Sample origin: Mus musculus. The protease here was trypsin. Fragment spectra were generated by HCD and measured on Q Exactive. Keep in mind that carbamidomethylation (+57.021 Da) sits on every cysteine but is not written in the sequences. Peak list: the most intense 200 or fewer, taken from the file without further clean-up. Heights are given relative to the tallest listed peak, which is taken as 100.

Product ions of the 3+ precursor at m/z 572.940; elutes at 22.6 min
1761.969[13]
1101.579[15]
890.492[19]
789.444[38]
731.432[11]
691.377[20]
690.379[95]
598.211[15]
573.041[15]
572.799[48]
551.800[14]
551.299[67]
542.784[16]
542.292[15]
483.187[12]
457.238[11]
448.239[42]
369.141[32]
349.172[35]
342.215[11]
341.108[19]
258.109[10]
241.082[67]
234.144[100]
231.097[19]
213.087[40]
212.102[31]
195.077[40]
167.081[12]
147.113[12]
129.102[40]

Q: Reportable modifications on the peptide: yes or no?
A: Modified: yes (a diglycine remnant of ubiquitin on K10).

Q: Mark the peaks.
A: 129.10 = y1-H2O, 147.11 = y1, 212.10 = int(PN), 213.09 = int(DP), 231.10 = a2, 234.14 = y2, 241.08 = b2-H2O, 258.11 = int(EQ), 342.22 = int(VK(gg)), 349.17 = y3, 369.14 = b3-H2O, 448.24 = y4, 457.24 = int(K(gg)VD), 483.19 = b4-H2O, 542.29 = y9-H2O(2+), 542.78 = y9-NH3(2+), 551.30 = y9(2+), 551.80 = y9(2+) 13C, 598.21 = b5-H2O, 690.38 = y5, 691.38 = y5 13C, 789.44 = y6, 890.49 = y7, 1101.58 = y9

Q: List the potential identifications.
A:
* EEQNDPNTVK(gg)VDSK: near certain, 99%

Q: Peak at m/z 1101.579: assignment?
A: m/z 1101.579, ion y9, the last 9 residues (PNTVKVDSK), charge 1+.

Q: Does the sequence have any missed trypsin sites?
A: None.